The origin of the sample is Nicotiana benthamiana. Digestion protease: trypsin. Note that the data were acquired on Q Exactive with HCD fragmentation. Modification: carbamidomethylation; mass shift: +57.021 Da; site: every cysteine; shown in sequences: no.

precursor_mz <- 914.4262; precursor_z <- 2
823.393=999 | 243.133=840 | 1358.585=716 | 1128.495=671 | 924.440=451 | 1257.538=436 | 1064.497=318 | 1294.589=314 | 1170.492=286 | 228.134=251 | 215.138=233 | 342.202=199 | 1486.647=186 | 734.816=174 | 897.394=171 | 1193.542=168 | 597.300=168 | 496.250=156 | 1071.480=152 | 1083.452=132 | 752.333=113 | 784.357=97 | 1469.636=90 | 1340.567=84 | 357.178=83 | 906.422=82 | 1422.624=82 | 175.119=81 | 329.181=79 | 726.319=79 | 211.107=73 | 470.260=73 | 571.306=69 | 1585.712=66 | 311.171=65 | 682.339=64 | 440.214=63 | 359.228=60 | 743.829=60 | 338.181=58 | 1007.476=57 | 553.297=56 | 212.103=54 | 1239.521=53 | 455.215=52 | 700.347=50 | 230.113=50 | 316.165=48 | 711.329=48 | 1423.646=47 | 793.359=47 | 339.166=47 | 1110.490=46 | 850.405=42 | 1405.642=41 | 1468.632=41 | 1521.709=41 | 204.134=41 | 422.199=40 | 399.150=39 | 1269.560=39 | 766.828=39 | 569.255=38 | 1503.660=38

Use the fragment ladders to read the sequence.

The neutral mass of the precursor (m/z 914.4262, 2+) is 1826.838 Da.

y series, reading in from the C-terminus, initial value water plus a proton (19.018):
y1 175.119: +156.101 = R
y2 338.181: +163.062 = Y
y4 496.250: +158.069 = a gap, perhaps A + S, or G + T
y5 597.300: +101.050 = T
y7 823.393: +226.093 = a gap, perhaps E + P
y8 924.440: +101.047 = T
y9 1071.480: +147.040 = M(+15.99)
y10 1128.495: +57.015 = G
y11 1257.538: +129.043 = E
y12 1358.585: +101.047 = T
y13 1486.647: +128.062 = Q
y14 1585.712: +99.065 = V
Gap between the last y ion and the whole peptide (MH+): 242.13 = a gap, perhaps E + L/I, or K + N

b ladder as read from the N-terminus, with a proton (1.007) as the base:
b2 243.133: +242.126 = a gap, perhaps E + L/I, or K + N
b3 342.202: +99.069 = V
b4 470.260: +128.058 = Q
b5 571.306: +101.046 = T
b6 700.347: +129.041 = E

That gives {242.126}VQTEGM[Oxidation]T{226.093}T{158.069}YR; these steps do not settle the rest.

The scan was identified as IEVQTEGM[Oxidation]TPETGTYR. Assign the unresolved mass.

242.126: IE, 242.127 by calculation
226.093: PE, 226.095 by calculation
158.069: GT, 158.069 by calculation
The whole peptide comes to 1826.836 Da, against 1826.838 measured.

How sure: confident, 99%
Labelled peaks:
- y(7), 823.393
- b(2), 243.133
- y(12), 1358.585
- y(10), 1128.495
- y(8), 924.440
- y(11), 1257.538
- y(10)-CH4SO, 1064.497
- y(12)-CH4SO, 1294.589
- internal VQ, 228.134
- a(2), 215.138
- b(3), 342.202
- y(13), 1486.647
- y(13)-H2O++, 734.816
- y(11)-CH4SO, 1193.542
- y(5), 597.300
- y(4), 496.250
- y(9), 1071.480
- y(14)-H2O++, 784.357
- y(12)-H2O, 1340.567
- internal EVQ, 357.178
- y(8)-H2O, 906.422
- y(1), 175.119
- internal VQT, 329.181
- b(4), 470.260
- b(5), 571.306
- y(14), 1585.712
- internal VQT-H2O, 311.171
- b(6)-H2O, 682.339
- y(13)++, 743.829
- y(2), 338.181
- y(9)-CH4SO, 1007.476
- b(5)-H2O, 553.297
- internal QT-H2O, 212.103
- y(11)-H2O, 1239.521
- b(6), 700.347
- internal QT, 230.113
- y(14)++, 793.359
- internal EVQ-H2O, 339.166
- y(10)-H2O, 1110.490
- y(13)-H2O, 1468.632
- y(14)-CH4SO, 1521.709
- y(3)-NH3, 422.199